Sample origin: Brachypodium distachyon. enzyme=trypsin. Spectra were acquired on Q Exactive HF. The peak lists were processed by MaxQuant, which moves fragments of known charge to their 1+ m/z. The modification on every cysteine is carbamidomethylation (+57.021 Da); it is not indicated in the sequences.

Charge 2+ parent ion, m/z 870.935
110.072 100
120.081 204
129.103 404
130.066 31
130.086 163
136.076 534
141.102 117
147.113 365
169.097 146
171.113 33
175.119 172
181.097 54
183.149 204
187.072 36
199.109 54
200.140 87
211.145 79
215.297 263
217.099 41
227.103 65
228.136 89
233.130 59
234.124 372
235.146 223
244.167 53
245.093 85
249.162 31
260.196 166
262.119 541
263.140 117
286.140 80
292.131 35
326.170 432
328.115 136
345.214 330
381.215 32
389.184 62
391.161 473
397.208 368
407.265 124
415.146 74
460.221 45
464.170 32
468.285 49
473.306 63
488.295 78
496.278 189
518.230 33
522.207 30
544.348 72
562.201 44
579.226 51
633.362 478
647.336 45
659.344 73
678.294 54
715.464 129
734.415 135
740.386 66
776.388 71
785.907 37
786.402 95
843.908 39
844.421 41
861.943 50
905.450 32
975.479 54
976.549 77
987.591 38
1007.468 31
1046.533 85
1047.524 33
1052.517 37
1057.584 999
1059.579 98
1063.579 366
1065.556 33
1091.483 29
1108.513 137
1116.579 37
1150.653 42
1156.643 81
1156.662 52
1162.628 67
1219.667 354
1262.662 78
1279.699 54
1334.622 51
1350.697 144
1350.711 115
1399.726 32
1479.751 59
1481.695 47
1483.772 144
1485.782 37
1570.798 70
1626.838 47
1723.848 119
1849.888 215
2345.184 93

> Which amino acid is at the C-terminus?
K, that is, lysine.

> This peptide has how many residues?
15 amino acid residues.

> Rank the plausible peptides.
NFEMGVSNKTPEFIK
P(correct): 99%

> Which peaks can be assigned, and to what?
b(2)	262.119
y(5)	633.362
b(3)	391.161
y(1)-H2O	129.103
a(2)	234.124
y(9)	1063.579
y(1)	147.113
y(11)	1219.667
imm F	120.081
y(2)	260.196
y(1)-NH3	130.086
b(10)	1108.513
y(6)	734.415
y(3)	407.265
y(12)	1350.711
b(2)-NH3	245.093
y(9)-NH3	1046.533
y(8)	976.549
y(10)	1162.628
y(13)^2	740.386
y(13)	1479.751
b(6)	678.294
b(5)	579.226
b(12)	1334.622
p-H2O^2	861.943
b(13)	1481.695
y(14)	1626.838
b(5)-NH3	562.201
b(9)	1007.468
b(4)	522.207
b(10)-NH3	1091.483